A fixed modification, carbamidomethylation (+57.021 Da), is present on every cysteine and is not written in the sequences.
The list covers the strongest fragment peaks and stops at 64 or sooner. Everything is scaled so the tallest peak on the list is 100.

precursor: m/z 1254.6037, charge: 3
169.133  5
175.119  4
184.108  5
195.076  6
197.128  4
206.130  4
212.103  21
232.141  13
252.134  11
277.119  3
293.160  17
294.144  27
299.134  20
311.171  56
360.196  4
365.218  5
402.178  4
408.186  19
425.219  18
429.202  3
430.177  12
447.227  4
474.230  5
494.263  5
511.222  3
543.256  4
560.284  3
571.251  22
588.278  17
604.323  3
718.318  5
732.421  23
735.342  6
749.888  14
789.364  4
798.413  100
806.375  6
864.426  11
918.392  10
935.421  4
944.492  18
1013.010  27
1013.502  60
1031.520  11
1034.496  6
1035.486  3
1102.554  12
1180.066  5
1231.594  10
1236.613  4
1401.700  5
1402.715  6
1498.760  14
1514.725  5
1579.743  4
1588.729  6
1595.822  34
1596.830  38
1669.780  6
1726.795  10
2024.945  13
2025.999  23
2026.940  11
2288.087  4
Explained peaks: y1+ (175.119); y2+ (232.141); y3+ (360.196); y5+ (604.323); y6+ (732.421); y8+ (944.492); y9+ (1031.520); y10+ (1102.554); y11+ (1231.594); y13+ (1401.700); y14+ (1498.760); y14++ (749.888); y15+ (1595.822); y15++ (798.413); y19++ (1013.010); b2+ (212.103); b3+ (311.171); b4+ (425.219); b5+ (588.278); b6+ (735.342); b7+ (806.375); b8+ (935.421); b9+ (1034.496); b29++ (1579.743); y9-H2O+ (1013.502); b2-NH3+ (195.076); b3-H2O+ (293.160); b3-NH3+ (294.144); b4-NH3+ (408.186); b5-NH3+ (571.251); b6-NH3+ (718.318); b7-NH3+ (789.364); b8-NH3+ (918.392); a2+ (184.108); a5+ (560.284); PV-CO internal (169.133); PV internal (197.128); PPG internal (252.134); PSN internal (299.134); PPGI internal (365.218); PSNM internal (430.177); PPGIE internal (494.263); YFAE internal (511.222); y13+ isotope (1402.715); y15+ isotope (1596.830)
Putative IDs:
#1 NPVNYFAEVEQIAFDPSNMPPGIEASPDKMLQGR, 99%
Modified residues: none | Calculated monoisotopic mass: 3760.7865 Da | Explained intensity: 85% | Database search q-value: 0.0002 | Protein: Catalase (CAT, P04040) | Protein positions: 321-354 | Neutral mass: 3760.789 Da

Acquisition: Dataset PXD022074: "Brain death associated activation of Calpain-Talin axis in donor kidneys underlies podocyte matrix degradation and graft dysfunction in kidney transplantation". The specimen is from Homo sapiens. Digestion of the proteins employed trypsin. The spectra were recorded on Q Exactive HF.